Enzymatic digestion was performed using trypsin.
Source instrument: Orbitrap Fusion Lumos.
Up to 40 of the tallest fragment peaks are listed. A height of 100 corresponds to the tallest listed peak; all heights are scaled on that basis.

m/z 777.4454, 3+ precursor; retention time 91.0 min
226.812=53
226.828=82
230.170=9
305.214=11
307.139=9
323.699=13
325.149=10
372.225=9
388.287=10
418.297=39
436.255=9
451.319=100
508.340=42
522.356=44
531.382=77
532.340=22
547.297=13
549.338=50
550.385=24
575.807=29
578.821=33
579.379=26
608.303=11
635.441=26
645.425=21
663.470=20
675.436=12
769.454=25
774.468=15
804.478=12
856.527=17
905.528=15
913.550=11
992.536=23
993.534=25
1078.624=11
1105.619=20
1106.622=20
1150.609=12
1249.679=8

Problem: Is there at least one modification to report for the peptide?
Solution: Yes. Reportable: a TMTpro tag on the N-terminus and a TMTpro tag on K17.

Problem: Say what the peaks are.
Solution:
451.319  y(1) +K[TMTpro]
522.356  y(2) +A
635.441  y(3) +I
675.436  b(4)
804.478  b(5) +E
905.528  b(6) +T
1150.609  b(9) +MGG
1249.679  b(10) +V
305.214  intact tag

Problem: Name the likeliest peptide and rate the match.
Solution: [TMTpro]-SLGIETMGGVMTTLIAK[TMTpro], probability 99%

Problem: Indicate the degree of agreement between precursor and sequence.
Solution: A theoretical m/z of 777.4488 puts the error at -4.4 ppm.

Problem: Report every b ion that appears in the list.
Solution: b4, b5, b6, b9 and b10.

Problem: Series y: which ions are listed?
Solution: y1, y2 and y3.